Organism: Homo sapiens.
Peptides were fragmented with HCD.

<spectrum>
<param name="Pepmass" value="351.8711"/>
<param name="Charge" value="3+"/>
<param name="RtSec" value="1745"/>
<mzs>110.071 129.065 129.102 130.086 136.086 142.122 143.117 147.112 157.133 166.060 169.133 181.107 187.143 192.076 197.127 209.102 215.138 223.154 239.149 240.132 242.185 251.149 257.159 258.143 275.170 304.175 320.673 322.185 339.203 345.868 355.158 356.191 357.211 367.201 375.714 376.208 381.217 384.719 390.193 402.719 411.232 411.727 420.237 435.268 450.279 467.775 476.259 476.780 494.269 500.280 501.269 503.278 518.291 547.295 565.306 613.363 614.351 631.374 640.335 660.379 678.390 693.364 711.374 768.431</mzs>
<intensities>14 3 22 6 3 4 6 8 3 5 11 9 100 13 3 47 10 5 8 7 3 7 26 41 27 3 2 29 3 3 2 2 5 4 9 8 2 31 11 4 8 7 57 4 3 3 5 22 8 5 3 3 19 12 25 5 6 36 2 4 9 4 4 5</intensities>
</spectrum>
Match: TLAHIKDQK [99%]
Calculated mass: 1052.5978 Da
Precursor mass error: -6.0 ppm
Share of listed intensity explained: 80%
Backbone bonds with an ion: 8 of 8
Organism: Homo sapiens
Precursor neutral mass: 1052.591 Da
Residues whose order the peaks leave open: none
Matched peaks:
110.071  immonium H
129.102  y1-18
130.086  y1-17
147.112  y1
181.107  int. AH-28
187.143  a2
197.127  b2-18
209.102  int. AH
215.138  b2
223.154  int. HI-28
242.185  int. IK
251.149  int. HI
257.159  y2-18
258.143  y2-17
275.170  y2
322.185  int. LAH
345.868  parent-18^3
357.211  int. IKD
375.714  y6-18^2
376.208  y6-17^2
381.217  b7-18^2
384.719  y6^2
390.193  y3
411.232  y7-18^2
411.727  y7-17^2
420.237  y7^2
435.268  int. LAHI
450.279  int. AHIK
467.775  y8-18^2
476.780  y8^2
494.269  int. HIKD
500.280  y4-18
501.269  y4-17
518.291  y4
613.363  y5-18
614.351  y5-17
631.374  y5
768.431  y6